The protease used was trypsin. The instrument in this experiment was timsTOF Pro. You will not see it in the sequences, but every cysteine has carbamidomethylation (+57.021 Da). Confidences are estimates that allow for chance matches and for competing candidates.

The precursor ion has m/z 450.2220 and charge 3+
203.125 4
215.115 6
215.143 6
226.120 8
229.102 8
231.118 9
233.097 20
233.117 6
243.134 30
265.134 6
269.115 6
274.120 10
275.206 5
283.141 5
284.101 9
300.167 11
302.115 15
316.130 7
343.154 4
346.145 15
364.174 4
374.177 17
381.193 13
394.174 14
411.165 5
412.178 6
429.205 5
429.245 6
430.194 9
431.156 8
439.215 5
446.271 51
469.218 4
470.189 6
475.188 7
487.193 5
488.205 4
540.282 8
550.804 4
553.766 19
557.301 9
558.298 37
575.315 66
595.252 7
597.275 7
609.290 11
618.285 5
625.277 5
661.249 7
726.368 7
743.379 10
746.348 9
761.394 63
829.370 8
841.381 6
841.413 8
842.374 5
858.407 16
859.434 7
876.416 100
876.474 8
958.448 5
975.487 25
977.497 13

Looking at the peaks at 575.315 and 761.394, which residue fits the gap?
Delta = 186.079; match: tryptophan (W) (residue mass 186.079).

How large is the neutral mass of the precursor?
1347.644 Da, where the mass equals 3 times (m/z − 1.00728).

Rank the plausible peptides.
1. IEMVDWEGNKK (very high, 99%)

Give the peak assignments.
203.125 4 n/a
215.115 6 n/a
215.143 6 a2
226.120 8 n/a
229.102 8 n/a
231.118 9 int. MV
233.097 20 n/a
233.117 6 n/a
243.134 30 b2
265.134 6 n/a
269.115 6 n/a
274.120 10 int. DW-CO
275.206 5 y2
283.141 5 n/a
284.101 9 n/a
300.167 11 int. GNK
302.115 15 int. DW
316.130 7 int. WE
343.154 4 n/a
346.145 15 int. MVD
364.174 4 n/a
374.177 17 b3
381.193 13 y6²⁺
394.174 14 n/a
411.165 5 n/a
412.178 6 n/a
429.205 5 int. EGNK
429.245 6 y4-NH3
430.194 9 y7-NH3²⁺
431.156 8 int. DWE
439.215 5 n/a
446.271 51 y4
469.218 4 n/a
470.189 6 n/a
475.188 7 int. EMVD
487.193 5 int. WEGN
488.205 4 n/a
540.282 8 n/a
550.804 4 n/a
553.766 19 y9²⁺
557.301 9 y5-H2O
558.298 37 y5-NH3
575.315 66 y5
595.252 7 n/a
597.275 7 n/a
609.290 11 y10-H2O²⁺
618.285 5 y10²⁺
625.277 5 n/a
661.249 7 n/a
726.368 7 n/a
743.379 10 y6-H2O
746.348 9 n/a
761.394 63 y6
829.370 8 n/a
841.381 6 n/a
841.413 8 n/a
842.374 5 n/a
858.407 16 y7-H2O
859.434 7 n/a
876.416 100 y7
876.474 8 n/a
958.448 5 y8-NH3
975.487 25 y8
977.497 13 n/a

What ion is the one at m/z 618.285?
The peak at m/z 618.285 is y10²⁺: the last 10 residues (EMVDWEGNKK), charge 2+.